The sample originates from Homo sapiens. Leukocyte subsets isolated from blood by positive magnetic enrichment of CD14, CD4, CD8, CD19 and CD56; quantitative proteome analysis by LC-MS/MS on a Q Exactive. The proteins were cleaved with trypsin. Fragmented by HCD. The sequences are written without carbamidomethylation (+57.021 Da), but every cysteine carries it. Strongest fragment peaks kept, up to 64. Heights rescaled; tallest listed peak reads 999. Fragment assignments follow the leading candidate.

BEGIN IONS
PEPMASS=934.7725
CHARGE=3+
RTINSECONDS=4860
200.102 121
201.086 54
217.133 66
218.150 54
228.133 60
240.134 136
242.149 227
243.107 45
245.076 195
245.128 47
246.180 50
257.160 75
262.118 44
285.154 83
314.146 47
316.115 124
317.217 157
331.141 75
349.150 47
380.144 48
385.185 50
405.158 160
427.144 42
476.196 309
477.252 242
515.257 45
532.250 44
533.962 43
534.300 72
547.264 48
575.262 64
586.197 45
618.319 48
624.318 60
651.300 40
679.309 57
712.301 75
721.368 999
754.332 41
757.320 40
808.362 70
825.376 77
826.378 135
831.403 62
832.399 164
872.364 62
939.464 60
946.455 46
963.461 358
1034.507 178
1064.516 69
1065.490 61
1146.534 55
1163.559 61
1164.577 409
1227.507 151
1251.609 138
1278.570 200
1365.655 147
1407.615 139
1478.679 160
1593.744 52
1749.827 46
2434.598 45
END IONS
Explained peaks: 721.368 = y6, 963.461 = y8, 476.196 = PFCA internal, 477.252 = y4, 242.149 = LQ internal, 1278.570 = y11, 245.076 = ED internal, 1034.507 = y9, 832.399 = y7-NH3, 1478.679 = y13, 405.158 = PFC internal, 317.217 = y3, 1407.615 = y12, 826.378 = b7 M+1, 316.115 = AED internal, 200.102 = QA internal, 825.376 = b7, 331.141 = CAV internal, 808.362 = b7-NH3, 1064.516 = b10-H2O, 217.133 = PF-CO internal, 575.262 = PFCAV internal, 1065.490 = b10-NH3, 1163.559 = y10, 624.318 = y5, 679.309 = b6-NH3, 1146.534 = y10-NH3, 201.086 = AE internal, 246.180 = y2, 380.144 = SYE internal, 349.150 = FNS internal, 314.146 = ANQ internal, 245.128 = PF internal, 1749.827 = b16-H2O, 946.455 = y8-NH3, 243.107 = NQ internal, 515.257 = b5-H2O, 262.118 = FN internal
Sequences that fit:
  IAFNSYELGSLQAEDEANQPFCAVK selected as M+1 (0.90)
PTMs: only the fixed ones
Molecular formula: C123H185N31O42S
Theoretical neutral mass: 2800.3014 Da
Intensity explained: 71%
Cleavages seen: 12 of 24
Taxon: Homo sapiens
Neutral mass: 2801.296 Da (M+1 peak)
Residues the ladder does not order: I1-E7, L8-Q12, N18-Q19, V24-K25